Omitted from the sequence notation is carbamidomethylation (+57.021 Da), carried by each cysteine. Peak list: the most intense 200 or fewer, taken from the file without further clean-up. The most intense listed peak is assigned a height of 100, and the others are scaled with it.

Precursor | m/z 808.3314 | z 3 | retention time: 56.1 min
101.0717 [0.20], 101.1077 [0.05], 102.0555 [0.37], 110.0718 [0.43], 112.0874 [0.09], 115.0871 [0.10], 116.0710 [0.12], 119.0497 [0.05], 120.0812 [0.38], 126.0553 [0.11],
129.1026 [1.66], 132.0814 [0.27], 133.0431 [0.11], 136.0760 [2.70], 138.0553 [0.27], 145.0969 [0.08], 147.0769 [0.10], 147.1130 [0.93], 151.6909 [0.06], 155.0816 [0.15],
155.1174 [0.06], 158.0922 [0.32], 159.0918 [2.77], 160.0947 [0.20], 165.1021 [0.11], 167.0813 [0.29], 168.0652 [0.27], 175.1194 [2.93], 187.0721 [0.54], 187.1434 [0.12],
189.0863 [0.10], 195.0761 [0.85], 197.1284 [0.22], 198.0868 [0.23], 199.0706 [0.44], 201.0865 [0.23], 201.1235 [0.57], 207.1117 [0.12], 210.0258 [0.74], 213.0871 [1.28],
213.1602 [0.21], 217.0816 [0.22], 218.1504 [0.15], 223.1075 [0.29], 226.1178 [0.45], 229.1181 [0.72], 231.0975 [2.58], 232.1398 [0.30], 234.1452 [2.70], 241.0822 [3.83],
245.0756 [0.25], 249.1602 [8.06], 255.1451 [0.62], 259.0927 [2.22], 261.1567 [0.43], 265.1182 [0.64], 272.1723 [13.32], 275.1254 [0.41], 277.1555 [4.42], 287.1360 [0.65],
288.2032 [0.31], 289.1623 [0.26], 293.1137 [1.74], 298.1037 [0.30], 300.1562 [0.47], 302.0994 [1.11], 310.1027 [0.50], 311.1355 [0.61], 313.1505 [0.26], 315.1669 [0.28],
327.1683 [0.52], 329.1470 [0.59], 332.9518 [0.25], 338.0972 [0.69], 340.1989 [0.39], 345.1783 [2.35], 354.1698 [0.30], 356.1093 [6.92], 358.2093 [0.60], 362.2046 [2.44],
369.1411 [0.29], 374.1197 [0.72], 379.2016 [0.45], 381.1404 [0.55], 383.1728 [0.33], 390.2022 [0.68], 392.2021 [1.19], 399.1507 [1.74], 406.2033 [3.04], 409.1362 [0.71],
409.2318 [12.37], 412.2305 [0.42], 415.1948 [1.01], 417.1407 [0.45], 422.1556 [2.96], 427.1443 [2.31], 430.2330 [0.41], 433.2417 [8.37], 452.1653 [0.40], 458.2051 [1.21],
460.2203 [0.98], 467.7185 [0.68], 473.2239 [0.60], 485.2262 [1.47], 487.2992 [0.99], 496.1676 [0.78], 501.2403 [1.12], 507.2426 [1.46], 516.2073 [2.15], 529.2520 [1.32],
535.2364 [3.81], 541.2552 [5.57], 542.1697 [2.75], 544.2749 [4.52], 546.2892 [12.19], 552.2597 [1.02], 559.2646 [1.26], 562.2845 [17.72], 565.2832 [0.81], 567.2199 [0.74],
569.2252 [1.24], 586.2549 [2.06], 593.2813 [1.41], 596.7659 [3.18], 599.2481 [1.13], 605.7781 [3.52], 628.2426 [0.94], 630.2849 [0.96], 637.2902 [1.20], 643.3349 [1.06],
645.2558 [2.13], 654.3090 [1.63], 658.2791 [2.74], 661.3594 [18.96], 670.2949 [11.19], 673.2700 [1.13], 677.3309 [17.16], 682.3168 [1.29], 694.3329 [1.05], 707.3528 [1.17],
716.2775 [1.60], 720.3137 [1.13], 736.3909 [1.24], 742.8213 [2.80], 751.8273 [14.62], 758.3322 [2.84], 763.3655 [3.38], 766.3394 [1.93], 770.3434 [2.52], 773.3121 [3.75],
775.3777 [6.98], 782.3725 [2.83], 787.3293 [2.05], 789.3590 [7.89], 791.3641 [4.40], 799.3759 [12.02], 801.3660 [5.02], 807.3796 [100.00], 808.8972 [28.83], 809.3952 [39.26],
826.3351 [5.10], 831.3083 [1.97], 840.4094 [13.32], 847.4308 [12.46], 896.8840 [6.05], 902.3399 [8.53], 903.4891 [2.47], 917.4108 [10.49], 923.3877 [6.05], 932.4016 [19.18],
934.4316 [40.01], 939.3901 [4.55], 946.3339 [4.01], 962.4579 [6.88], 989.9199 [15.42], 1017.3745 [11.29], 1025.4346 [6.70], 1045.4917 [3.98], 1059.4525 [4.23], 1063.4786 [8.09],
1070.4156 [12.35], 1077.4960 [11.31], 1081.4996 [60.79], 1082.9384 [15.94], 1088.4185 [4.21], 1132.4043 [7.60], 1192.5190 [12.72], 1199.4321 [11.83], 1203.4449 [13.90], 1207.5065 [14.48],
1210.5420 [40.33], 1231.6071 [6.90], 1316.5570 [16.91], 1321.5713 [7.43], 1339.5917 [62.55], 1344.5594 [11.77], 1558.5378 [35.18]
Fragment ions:
y1	147.1130
y2	234.1452
y3	362.2046
y4	433.2417
y5	562.2845
y6	661.3594
y7	847.4308
y8	962.4579
y9	1077.4960
y15^2+	896.8840
y16^2+	932.4016
y17^2+	989.9199
y18^2+	1025.4346
y19^2+	1082.9384
b2	259.0927
b3	374.1197
b10	1088.4185
y1-18	129.1026
y3-17	345.1783
y5-18	544.2749
y6-18	643.3349
y8-17^2+	473.2239
b2-18	241.0822
b3-18	356.1093
b4-18	427.1443
b5-18	542.1697
b8-18	826.3351
b10-18	1070.4156
b14-18	1558.5378
a1	102.0555
a2	231.0975
internal AQS	287.1360
internal VEA	300.1562
internal DAD	302.0994
internal EAQ-18	311.1355
internal EAQ	329.1470
internal WVE	415.1948
internal DDW	417.1407
internal DDWV	516.2073
Imm-Q	101.0717
Imm-K	101.1077
Imm-R-17	112.0874
Imm-W	159.0918
Imm-W isotope	160.0947
Candidate: EEDADAGRDEEEDDWVEAQSK [firm, 99%]
Modified residues: none
Molecular formula: C97H143N27O46
Calculated monoisotopic mass: 2421.9681 Da
Cleavages seen: 15 of 20
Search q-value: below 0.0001
Species: Toxoplasma gondii
Observed mass: 2421.972 Da
Stretches of unproven order: G7-E10

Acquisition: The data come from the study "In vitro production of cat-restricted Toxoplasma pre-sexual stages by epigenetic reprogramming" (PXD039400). Species listed for the study: Homo sapiens and Toxoplasma gondii RH. The study tests whether the transcription factors AP2XII-1 and AP2XI-2 repress merozoite genes in Toxoplasma tachyzoites. Human fibroblasts were infected with an RH strain in which both factors carry auxin-inducible degrons. The cells were treated with indole-3-acetic acid for 24, 32 or 48 h or mock-treated, and whole-proteome changes were measured in three biological replicates per condition. Sample details: strain: RH AP2XII-1 mAID / AP2XI-2 mAID; material: infected human foreskin fibroblast cells; genotype: AP2XII-1 and AP2XI-2 conditional double knockdown (auxin-inducible degron); treatment: indole-3-acetic acid (AP2 depletion); time: 48 h; medium: DMEM with 10% fetal bovine serum. The protein sample was treated with trypsin for digestion. The instrument in this experiment was Q Exactive HF.